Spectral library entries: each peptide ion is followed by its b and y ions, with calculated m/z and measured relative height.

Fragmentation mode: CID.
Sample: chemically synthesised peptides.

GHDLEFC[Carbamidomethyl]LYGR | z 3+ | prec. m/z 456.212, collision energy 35
```
175.119;5 = y1
195.088;1 = b2
198.106;3 = y3²⁺
212.103;1 = b4²⁺
232.140;20 = y2
254.648;8 = y4²⁺
276.624;2 = b5²⁺
310.115;4 = b3
334.663;26 = y5²⁺
350.158;19 = b6²⁺
395.204;100 = y3
408.197;29 = y6²⁺
423.199;3 = b4
430.174;86 = b7²⁺
472.718;11 = y7²⁺
486.716;74 = b8²⁺
508.288;88 = y4
529.260;1 = y8²⁺
552.241;18 = b5
568.247;31 = b9²⁺
596.758;4 = b10²⁺
655.303;3 = y10²⁺
668.318;19 = y5
699.310;21 = b6
815.387;2 = y6
859.340;7 = b7
944.429;1 = y7
972.424;2 = b8
```

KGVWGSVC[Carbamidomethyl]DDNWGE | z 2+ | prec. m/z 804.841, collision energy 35
```
285.192;3 = b3
391.161;7 = y3
471.271;8 = b4
495.229;1 = b9²⁺
505.204;4 = y4
528.293;4 = b5
609.764;4 = b11²⁺
615.325;5 = b6
620.231;2 = y5
702.804;100 = b12²⁺
714.393;31 = b7
731.314;32 = b13²⁺
735.258;4 = y6
874.424;11 = b8
895.289;19 = y7
989.451;8 = b9
994.357;4 = y8
1081.389;2 = y9
1104.478;9 = b10
1138.411;8 = y10
1218.521;26 = b11
1324.490;7 = y11
1404.600;5 = b12
1423.558;1 = y12
1461.622;1 = b13
1480.580;2 = y13
```

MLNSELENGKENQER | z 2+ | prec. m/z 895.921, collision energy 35
```
304.162;10 = y2
359.175;8 = b3
432.220;14 = y3
446.207;8 = b4
487.736;3 = y8²⁺
546.263;51 = y4
552.257;8 = y9²⁺
575.249;7 = b5
623.293;6 = b11²⁺
673.321;15 = y11²⁺
675.306;24 = y5
680.314;8 = b12²⁺
688.333;6 = b6
716.837;20 = y12²⁺
803.401;24 = y6
808.865;3 = b14²⁺
817.376;12 = b7
830.400;2 = y14²⁺
860.422;100 = y7
931.419;3 = b8
974.465;51 = y8
1103.508;38 = y9
1216.592;33 = y10
1245.578;9 = b11
1345.634;12 = y11
1432.666;9 = y12
1546.709;5 = y13
1616.722;10 = b14
```

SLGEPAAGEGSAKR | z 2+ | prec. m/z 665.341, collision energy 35
```
201.123;3 = b2
258.145;6 = b3
303.214;1 = y2
352.688;1 = y7²⁺
374.251;1 = y3
387.187;8 = b4
388.206;4 = y8²⁺
423.725;2 = y9²⁺
461.283;1 = y4
472.251;81 = y10²⁺
484.240;1 = b5
518.305;14 = y5
555.277;3 = b6
565.283;38 = y12²⁺
578.286;1 = b13²⁺
621.826;3 = y13²⁺
626.314;4 = b7
647.347;9 = y6
683.336;1 = b8
704.369;26 = y7
775.406;19 = y8
812.378;3 = b9
846.443;8 = y9
869.400;1 = b10
943.496;100 = y10
956.432;1 = b11
1027.469;1 = b12
1072.538;1 = y11
1129.560;8 = y12
1155.564;2 = b13
1242.644;1 = y13
```

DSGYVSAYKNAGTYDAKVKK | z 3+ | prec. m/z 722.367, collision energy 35
```
203.066;1 = b2
260.088;2 = b3
275.208;2 = y2
287.208;1 = y5²⁺
344.721;1 = y6²⁺
374.276;2 = y3
423.151;15 = b4
426.253;2 = y7²⁺
476.777;4 = y8²⁺
486.227;1 = b9²⁺
502.371;2 = y4
505.287;6 = y9²⁺
522.219;11 = b5
540.806;3 = y10²⁺
543.249;1 = b10²⁺
573.408;14 = y5
578.767;1 = b11²⁺
597.828;5 = y11²⁺
607.278;1 = b12²⁺
609.251;3 = b6
661.875;4 = y12²⁺
680.289;4 = b7
688.435;9 = y6
743.407;13 = y13²⁺
778.925;14 = y14²⁺
796.847;3 = b15²⁺
822.441;100 = y15²⁺
832.365;1 = b16²⁺
843.352;4 = b8
851.499;13 = y7
871.975;78 = y16²⁺
896.413;1 = b17²⁺
945.947;8 = b18²⁺
952.546;10 = y8
953.507;23 = y17²⁺
971.447;2 = b9
982.018;44 = y18²⁺
1009.568;37 = y9
1009.995;37 = b19²⁺
1025.534;1 = y19²⁺
1080.605;3 = y10
1085.490;2 = b10
1156.527;3 = b11
1194.648;4 = y11
1213.548;2 = b12
1314.596;1 = b13
1322.743;1 = y12
1477.659;1 = b14
1485.806;1 = y13
1592.686;1 = b15
1663.724;1 = b16
1791.818;1 = b17
```

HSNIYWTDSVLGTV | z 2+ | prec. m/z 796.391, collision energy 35
```
225.098;1 = b2
276.155;6 = y3
339.141;2 = b3
389.239;11 = y4
452.225;10 = b4
488.308;3 = y5
509.225;2 = b8²⁺
552.741;3 = b9²⁺
575.340;3 = y6
602.275;9 = b10²⁺
615.289;19 = b5
658.817;32 = b11²⁺
687.328;19 = b12²⁺
690.367;9 = y7
737.852;100 = b13²⁺
801.368;8 = b6
902.416;10 = b7
977.494;18 = y9
1017.442;7 = b8
1104.474;6 = b9
1140.557;11 = y10
1203.543;44 = b10
1253.641;1 = y11
1316.627;39 = b11
1373.648;9 = b12
1474.696;1 = b13
```

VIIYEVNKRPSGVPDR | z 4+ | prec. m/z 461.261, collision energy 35
```
175.119;4 = y1
194.103;4 = y3²⁺
213.160;50 = b2
272.148;1 = y5²⁺
290.146;1 = y2
295.163;1 = y8³⁺
326.244;3 = b3
337.861;1 = y9³⁺
364.190;1 = y7²⁺
372.557;1 = b9³⁺
387.199;10 = y3
408.898;4 = y11³⁺
442.241;7 = y8²⁺
451.913;8 = y12³⁺
452.926;6 = b12³⁺
480.282;1 = b8²⁺
485.949;5 = b13³⁺
486.267;5 = y4
489.307;1 = b4
506.267;71 = y13³⁺
506.288;71 = y9²⁺
518.300;1 = b14³⁺
556.642;2 = b15³⁺
558.332;1 = b9²⁺
563.310;2 = y10²⁺
581.656;100 = y15³⁺
612.844;1 = y11²⁺
618.350;1 = b5
630.321;1 = y6
677.365;5 = y12²⁺
678.885;10 = b12²⁺
717.418;1 = b6
727.373;1 = y7
728.420;24 = b13²⁺
776.946;1 = b14²⁺
815.439;1 = y14²⁺
831.461;1 = b7
834.459;1 = b15²⁺
```

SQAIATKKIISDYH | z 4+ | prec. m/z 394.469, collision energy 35
```
156.077;2 = y1
160.074;1 = y2²⁺
216.098;6 = b2
261.103;1 = y4²⁺
287.135;1 = b3
314.531;1 = b9³⁺
317.645;1 = y5²⁺
319.140;6 = y2
335.191;1 = y8³⁺
352.225;1 = b10³⁺
368.873;2 = y9³⁺
374.187;3 = y6²⁺
381.236;3 = b11³⁺
400.219;1 = b4
419.578;3 = b12³⁺
430.247;4 = y11³⁺
434.167;1 = y3
438.235;1 = y7²⁺
453.926;100 = y12³⁺
471.256;1 = b5
471.293;1 = b9²⁺
473.933;1 = b13³⁺
496.612;6 = y13³⁺
502.282;2 = y8²⁺
521.199;8 = y4
552.806;2 = y9²⁺
571.351;1 = b11²⁺
572.304;1 = b6
588.325;7 = y10²⁺
628.864;1 = b12²⁺
634.283;1 = y5
644.867;1 = y11²⁺
680.385;1 = y12²⁺
700.399;1 = b7
710.396;1 = b13²⁺
744.414;1 = y13²⁺
747.367;1 = y6
828.494;1 = b8
875.462;1 = y7
```